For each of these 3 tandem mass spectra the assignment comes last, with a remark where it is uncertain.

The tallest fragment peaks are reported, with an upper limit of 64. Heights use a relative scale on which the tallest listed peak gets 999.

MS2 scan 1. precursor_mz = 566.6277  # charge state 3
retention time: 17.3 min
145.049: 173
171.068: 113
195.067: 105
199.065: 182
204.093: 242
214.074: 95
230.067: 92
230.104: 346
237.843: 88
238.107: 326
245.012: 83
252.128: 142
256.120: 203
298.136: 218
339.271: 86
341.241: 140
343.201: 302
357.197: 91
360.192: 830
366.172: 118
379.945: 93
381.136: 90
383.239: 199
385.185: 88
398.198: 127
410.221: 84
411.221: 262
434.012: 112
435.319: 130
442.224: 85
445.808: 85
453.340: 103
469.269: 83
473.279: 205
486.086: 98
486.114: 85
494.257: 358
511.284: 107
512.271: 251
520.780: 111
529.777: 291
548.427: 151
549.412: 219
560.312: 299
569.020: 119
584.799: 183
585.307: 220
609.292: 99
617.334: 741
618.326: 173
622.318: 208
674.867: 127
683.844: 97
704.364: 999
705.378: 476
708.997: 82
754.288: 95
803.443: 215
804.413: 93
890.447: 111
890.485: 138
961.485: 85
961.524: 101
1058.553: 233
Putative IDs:
1. (pyro)-QSVLTQPASVSGSLGQR: 0.99
Fragment assignments:
360.192 → y3
473.279 → y4
560.312 → y5
617.334 → y6
704.364 → y7
803.443 → y8
890.485 → y9
961.524 → y10
1058.553 → y11
529.777 → y11^2
298.136 → b3
411.221 → b4
512.271 → b5
520.780 → y11-18^2
584.799 → y12-18^2
585.307 → y12-17^2
494.257 → b5-18
622.318 → b6-18
398.198 → int(TQPA)
442.224 → int(PASVS)

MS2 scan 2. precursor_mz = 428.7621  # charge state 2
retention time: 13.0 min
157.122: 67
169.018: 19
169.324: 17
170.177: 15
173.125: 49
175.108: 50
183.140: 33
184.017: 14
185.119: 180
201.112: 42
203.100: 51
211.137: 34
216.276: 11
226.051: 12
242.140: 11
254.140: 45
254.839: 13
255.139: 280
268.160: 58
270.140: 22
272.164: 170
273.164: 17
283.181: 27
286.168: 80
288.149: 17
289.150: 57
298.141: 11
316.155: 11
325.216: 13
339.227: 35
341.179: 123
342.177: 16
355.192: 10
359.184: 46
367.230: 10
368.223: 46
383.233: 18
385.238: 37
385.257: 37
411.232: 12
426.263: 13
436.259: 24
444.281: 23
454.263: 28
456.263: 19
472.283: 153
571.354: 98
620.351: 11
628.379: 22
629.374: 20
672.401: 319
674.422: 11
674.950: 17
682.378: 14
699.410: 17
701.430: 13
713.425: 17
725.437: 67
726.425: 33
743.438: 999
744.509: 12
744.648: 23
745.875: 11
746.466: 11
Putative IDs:
1. VATISLPR: 0.30
2. VTIASLPR: 0.10
3. other: 0.60
More than one sequence is compatible with the scan.
Fragment assignments for the first candidate:
385.257 → y3
272.164 → b3
385.238 → b4
472.283 → b5
368.223 → y3-17
367.230 → b4-18
454.263 → b5-18
444.281 → a5

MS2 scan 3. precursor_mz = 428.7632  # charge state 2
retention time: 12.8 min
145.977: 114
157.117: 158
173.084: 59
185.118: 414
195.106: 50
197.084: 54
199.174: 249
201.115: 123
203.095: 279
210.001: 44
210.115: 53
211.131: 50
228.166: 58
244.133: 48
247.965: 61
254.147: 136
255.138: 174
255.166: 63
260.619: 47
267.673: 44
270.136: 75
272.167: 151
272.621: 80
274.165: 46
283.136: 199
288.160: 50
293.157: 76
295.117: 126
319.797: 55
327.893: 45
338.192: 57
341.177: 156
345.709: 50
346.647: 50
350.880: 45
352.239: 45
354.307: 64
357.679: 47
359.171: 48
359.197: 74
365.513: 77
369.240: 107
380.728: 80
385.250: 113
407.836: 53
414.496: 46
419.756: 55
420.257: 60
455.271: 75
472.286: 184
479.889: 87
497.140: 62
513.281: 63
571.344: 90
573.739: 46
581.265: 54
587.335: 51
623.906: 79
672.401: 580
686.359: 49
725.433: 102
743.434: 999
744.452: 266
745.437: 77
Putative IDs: unassigned

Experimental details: Serum protein (Lowry-quantified) reduced with DTT, alkylated with iodoacetamide, trypsin-digested; nanoLC on C18 PepMap (30 min gradient) coupled to Bruker impact II Q-TOF, positive-mode CID MS/MS, label-free, triplicate injections. Conditions of this sample: organism: Canis lupus familiaris; material: serum; health: anestrus female, estrus induced; treatment: deslorelin implant; dose: 4.7 mg subcutaneous; method: nanoLC-MS/MS, Q-TOF impact II, positive mode, label-free. Proteolytic enzyme: trypsin.